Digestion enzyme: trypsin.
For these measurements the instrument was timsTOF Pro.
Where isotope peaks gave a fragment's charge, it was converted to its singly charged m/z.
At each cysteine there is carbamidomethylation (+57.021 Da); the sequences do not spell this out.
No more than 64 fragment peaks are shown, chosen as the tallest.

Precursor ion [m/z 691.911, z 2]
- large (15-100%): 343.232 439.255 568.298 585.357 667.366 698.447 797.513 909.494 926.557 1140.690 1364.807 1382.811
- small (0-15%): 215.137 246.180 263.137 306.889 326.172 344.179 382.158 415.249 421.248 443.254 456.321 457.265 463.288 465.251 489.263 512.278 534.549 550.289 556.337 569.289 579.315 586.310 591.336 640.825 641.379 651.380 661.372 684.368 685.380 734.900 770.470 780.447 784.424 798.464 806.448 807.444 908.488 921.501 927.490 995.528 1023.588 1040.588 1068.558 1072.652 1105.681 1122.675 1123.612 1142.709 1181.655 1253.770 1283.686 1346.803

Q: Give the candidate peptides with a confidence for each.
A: EIK[hydroxyisobutyryl]EVIELPVK - 0.90

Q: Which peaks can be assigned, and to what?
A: 246.18 = y2, 343.23 = y3, 456.32 = y4, 585.36 = y5, 698.45 = y6, 797.51 = y7, 926.56 = y8, 1140.69 = y9, 1253.77 = y10, 457.27 = b3, 586.31 = b4, 685.38 = b5, 798.46 = b6, 927.49 = b7, 1040.59 = b8, 1122.68 = y9-H2O, 439.26 = b3-H2O, 568.30 = b4-H2O, 569.29 = b4-NH3, 667.37 = b5-H2O, 780.45 = b6-H2O, 909.49 = b7-H2O, 512.28 = b8-NH3^2, 215.14 = a2, 770.47 = a6, 1382.81 = parent, 326.17 = int(K[hydroxyisobutyryl]E-H2O), 344.18 = int(K[hydroxyisobutyryl]E), 443.25 = int(K[hydroxyisobutyryl]EV), 556.34 = int(IK[hydroxyisobutyryl]EV)

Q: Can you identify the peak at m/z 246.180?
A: That peak, m/z 246.180, is y2: the last 2 residues (VK), charge 1+.